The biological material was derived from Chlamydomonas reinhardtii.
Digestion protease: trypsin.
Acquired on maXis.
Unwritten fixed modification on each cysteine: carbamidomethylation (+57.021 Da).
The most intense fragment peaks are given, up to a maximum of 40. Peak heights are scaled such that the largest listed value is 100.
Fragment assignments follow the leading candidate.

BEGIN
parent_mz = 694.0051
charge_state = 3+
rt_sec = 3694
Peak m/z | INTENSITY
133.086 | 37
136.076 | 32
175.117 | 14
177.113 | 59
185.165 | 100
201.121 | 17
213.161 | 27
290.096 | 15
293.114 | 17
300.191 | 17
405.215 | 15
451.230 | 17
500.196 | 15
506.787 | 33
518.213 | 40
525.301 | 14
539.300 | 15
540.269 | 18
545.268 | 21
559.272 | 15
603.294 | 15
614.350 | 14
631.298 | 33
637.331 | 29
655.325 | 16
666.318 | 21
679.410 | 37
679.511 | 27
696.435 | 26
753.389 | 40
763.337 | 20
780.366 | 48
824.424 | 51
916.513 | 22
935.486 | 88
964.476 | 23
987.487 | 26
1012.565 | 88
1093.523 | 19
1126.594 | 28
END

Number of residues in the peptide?
18 amino acid residues.

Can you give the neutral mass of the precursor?
The expression (m/z − 1.00728) × 3 evaluates to 2078.993 Da.

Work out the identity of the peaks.
175.117 is y1 +R, 451.230 is y3 +FE, 666.318 is y5 +NT, 780.366 is y6 +N, 964.476 is y8 +AL, 1093.523 is y9 +E, 539.300 is b5, 753.389 is b7 +DV, 824.424 is b8 +A, 987.487 is b9 +Y, 763.337 is y6-NH3, 136.076 is immonium Y

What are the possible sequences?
{"GLRPDDVAYEALNNTFER": 0.99}